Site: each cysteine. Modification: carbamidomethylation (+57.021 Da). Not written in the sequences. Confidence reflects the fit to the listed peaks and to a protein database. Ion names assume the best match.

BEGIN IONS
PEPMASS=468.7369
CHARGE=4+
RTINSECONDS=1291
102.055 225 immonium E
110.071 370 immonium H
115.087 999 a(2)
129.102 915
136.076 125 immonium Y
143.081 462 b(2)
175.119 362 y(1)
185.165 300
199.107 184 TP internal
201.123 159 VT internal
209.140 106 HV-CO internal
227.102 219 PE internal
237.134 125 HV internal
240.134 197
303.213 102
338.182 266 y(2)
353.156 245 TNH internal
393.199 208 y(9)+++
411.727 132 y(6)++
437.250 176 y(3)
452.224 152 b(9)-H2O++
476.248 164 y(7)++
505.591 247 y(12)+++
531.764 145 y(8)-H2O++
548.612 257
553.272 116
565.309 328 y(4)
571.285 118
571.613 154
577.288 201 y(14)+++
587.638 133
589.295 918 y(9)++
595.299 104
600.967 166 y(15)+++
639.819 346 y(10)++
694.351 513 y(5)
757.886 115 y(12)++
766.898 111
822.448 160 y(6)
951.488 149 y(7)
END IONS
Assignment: AATNHVTPEEKEQVYR
Assignment confidence: confident, 99%
Modified residues: none | Precursor error: +0.6 ppm | Matched intensity: 76% | Precursor neutral mass: 1870.918 Da | Residues the ladder does not order: T3-N4, H5-V6, P8-E9

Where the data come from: In terms of species, the sample is from Homo sapiens. Experimental condition: method: strong cation exchange fractionation; extract: strong cation exchange peptide fraction; fraction: SCX fraction 5. The peptides come from proteins digested with trypsin. Fragmented using HCD.